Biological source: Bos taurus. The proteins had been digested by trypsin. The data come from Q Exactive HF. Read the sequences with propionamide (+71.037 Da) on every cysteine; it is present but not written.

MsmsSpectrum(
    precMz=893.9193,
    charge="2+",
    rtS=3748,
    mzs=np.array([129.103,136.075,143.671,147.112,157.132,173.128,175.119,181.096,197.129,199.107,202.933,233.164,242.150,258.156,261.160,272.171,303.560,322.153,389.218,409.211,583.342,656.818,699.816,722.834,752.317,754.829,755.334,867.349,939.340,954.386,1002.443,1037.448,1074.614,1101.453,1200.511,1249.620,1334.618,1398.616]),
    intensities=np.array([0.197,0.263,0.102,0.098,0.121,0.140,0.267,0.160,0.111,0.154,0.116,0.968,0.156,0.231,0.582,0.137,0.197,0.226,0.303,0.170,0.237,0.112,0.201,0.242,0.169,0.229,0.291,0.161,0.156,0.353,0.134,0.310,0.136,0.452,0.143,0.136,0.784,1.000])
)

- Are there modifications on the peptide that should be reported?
  Yes, report oxidation on M14.

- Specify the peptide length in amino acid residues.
  Its length is 15 residues.

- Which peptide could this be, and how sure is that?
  {"FIQPTVFSDVTDDM[Oxidation]R": 0.99}

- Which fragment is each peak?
  y(12) = 1398.616, a(2) = 233.164, y(12)-64 = 1334.618, b(2) = 261.160, y(9) = 1101.453, y(8) = 954.386, y(9)-64 = 1037.448, b(3) = 389.218, y(13)-17^2 = 755.334, y(1) = 175.119, y(2)-64 = 258.156, y(13)-18^2 = 754.829, y(2) = 322.153, y(12)^2 = 699.816, y(6) = 752.317, y(7) = 867.349, int(PT-18) = 181.096, int(IQ) = 242.150, int(PT) = 199.107, y(10) = 1200.511